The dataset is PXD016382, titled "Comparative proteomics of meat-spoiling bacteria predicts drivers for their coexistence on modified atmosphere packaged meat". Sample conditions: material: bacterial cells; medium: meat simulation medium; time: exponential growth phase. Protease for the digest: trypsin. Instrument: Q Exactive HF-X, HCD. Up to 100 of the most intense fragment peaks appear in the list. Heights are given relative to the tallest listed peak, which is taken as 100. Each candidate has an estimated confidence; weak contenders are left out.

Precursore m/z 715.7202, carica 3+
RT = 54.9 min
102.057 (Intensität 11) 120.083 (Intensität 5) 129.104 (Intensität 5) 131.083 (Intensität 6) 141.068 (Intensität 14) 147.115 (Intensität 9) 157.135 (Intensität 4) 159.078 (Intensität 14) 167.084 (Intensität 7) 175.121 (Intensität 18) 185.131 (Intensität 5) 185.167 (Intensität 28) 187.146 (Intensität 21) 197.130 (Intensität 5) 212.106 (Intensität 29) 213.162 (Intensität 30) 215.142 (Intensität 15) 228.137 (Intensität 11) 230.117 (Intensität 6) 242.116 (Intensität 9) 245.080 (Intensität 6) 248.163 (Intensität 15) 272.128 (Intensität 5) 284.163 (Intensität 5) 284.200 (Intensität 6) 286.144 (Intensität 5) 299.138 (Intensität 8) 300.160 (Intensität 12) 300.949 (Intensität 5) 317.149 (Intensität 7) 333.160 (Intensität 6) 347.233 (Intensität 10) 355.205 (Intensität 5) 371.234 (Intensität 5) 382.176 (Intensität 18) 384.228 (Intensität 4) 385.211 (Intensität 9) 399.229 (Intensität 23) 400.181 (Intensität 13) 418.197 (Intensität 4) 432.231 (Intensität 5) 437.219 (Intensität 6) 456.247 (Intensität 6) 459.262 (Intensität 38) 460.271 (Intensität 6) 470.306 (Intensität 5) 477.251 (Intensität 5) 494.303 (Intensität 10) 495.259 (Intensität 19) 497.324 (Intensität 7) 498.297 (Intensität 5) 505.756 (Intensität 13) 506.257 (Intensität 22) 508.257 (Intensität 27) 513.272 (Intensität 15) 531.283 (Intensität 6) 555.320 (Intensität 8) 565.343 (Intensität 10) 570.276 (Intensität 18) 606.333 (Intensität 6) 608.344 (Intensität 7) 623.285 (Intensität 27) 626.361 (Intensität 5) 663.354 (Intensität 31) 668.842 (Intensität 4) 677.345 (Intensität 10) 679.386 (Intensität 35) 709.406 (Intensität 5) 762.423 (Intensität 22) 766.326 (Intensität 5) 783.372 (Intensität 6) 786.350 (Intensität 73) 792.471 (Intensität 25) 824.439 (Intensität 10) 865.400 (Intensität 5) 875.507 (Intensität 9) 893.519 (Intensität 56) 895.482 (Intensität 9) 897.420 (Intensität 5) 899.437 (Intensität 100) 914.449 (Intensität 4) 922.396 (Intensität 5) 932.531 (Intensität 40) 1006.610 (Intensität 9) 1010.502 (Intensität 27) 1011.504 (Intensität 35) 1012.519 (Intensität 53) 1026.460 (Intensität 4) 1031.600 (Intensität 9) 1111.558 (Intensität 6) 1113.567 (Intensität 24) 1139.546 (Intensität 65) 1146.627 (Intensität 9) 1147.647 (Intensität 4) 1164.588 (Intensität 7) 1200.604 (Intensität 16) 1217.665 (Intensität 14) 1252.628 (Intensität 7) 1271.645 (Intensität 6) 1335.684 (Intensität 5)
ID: INLRPDDADEITLNAFVTK 0.99
Mods: none | Calculated mass: 2144.1113 Da | Precursor error: +12.8 ppm | Matched intensity: 31% | Backbone bonds with an ion: 15 of 18 | Organism: Leuconostoc gasicomitatum | Measured neutral mass: 2144.139 Da | Residues the ladder does not order: I1-N2, L3-R4, P5-D6
Fragment annotation: y_1 147.115, y_2 248.163, y_3 347.233, y_4 494.303, y_5 565.343, y_6 679.386, y_7 792.471, y_8 893.519, y_9 1006.610, b_2 228.137, b_4 497.324, b_6 709.406, b_6^2+ 355.205, b_7 824.439, b_8 895.482, b_9 1010.502, b_9^2+ 505.756, b_10 1139.546, b_10^2+ 570.276, b_11 1252.628, b_12^2+ 677.345, y_1-18 129.104, y_8-18 875.507, a_10 1111.558, int(NAF) 333.160, int(NAFV) 432.231, imm E 102.057, imm F 120.083, b_9 M+1 1011.504
Likely also present: GTASTILYDAFDR (2+, m/z 715.36): b_2 159.078, y_1 175.121, b_3 230.117, b_4 317.149, b_5 418.197, y_3 437.219, y_4 508.257, b_6 531.283, y_5 623.285, y_6 786.350, y_7 899.437, y_8 1012.519, y_9 1113.567, y_10 1200.604, y_11 1271.645